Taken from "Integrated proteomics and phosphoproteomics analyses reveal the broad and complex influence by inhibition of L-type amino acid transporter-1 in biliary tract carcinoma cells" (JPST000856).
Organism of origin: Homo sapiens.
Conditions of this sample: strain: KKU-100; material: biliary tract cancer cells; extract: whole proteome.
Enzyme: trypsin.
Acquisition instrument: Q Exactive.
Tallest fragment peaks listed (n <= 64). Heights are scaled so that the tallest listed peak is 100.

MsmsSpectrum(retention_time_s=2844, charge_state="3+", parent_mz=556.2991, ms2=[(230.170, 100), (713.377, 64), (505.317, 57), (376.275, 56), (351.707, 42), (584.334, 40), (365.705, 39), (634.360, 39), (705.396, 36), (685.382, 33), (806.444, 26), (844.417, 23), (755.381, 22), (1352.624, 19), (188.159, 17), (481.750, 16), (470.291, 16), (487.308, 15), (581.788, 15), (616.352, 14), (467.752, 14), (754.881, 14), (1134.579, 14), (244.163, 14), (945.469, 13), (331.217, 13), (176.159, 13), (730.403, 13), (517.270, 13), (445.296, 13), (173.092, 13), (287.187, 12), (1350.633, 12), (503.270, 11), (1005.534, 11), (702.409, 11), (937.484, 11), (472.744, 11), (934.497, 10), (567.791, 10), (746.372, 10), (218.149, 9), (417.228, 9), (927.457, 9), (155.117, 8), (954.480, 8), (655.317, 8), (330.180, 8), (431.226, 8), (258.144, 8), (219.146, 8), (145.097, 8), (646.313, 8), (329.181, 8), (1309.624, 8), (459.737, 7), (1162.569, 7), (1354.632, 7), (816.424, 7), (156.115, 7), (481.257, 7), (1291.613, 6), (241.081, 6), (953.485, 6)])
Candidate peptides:
* [TMT6plex]-TRNEMTAEEK[TMT6plex], probability 0.99
Modified residues: a TMT 6/10/11-plex tag on the N-terminus and a TMT 6/10/11-plex tag on K10
Chemical formula: C63[13C]8H121N17[15N]2O24S
Error: -0.4 ppm
Explained intensity: 64%
Source protein: FACT complex subunit SPT16 (SUPT16H, Q9Y5B9)
Species: Homo sapiens
Measured neutral mass: 1665.875 Da
Peaks accounted for:
230.170	tag ion
713.377	b4-NH3
505.317	y2
376.275	y1
584.334	b3-NH3
365.705	b4^2
634.360	y3
705.396	y4
806.444	y5
844.417	b5-NH3
481.750	b6^2
470.291	b2-NH3
487.308	y2-H2O
581.788	b8^2
616.352	y3-H2O
1134.579	a8
244.163	b2^2
945.469	b6-NH3
331.217	b1
730.403	b4
517.270	b7^2
173.092	internal-TA
702.409	a4
937.484	y6
472.744	b6-H2O^2
431.226	b5^2
145.097	internal-TA-CO
646.313	b9^2
1162.569	b8
1291.613	b9